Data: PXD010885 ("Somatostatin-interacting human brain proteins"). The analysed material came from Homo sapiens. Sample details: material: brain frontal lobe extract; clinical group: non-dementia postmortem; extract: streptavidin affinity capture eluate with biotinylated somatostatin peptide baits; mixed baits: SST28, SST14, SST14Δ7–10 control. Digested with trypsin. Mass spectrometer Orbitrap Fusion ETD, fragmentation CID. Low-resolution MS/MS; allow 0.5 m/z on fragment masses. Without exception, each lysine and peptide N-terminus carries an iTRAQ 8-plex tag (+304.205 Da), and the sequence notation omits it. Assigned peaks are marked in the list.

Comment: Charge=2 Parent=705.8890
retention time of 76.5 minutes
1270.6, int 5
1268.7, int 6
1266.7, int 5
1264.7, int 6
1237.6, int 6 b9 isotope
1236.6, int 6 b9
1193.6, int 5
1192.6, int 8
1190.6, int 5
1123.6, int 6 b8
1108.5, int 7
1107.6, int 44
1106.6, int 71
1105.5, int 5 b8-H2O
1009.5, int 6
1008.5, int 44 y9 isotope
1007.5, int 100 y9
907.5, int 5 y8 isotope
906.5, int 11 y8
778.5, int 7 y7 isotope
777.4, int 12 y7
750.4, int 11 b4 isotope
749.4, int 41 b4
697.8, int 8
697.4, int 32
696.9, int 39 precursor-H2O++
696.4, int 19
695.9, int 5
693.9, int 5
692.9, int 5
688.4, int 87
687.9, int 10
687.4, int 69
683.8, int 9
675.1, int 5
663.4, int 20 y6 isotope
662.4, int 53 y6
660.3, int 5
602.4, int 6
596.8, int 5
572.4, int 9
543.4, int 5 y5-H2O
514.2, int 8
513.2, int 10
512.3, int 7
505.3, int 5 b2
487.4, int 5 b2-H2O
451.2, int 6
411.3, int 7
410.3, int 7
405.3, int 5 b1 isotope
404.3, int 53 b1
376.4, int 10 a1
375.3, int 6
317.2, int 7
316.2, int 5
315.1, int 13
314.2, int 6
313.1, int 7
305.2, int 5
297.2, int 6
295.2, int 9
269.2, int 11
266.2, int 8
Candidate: VTEDTSSVLR [near certain, 99%]
PTMs: only the fixed ones; Calculated monoisotopic mass: 1409.7669 Da; Precursor error: -2.4 ppm; Bond coverage: 6 of 9; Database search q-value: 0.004; Protein: Propionyl-CoA carboxylase alpha chain, mitochondrial (PCCA, P05165); Protein positions: 654-663; Protein's organism: Homo sapiens; Measured neutral mass: 1409.763 Da; Residues whose order the peaks leave open: T5-V8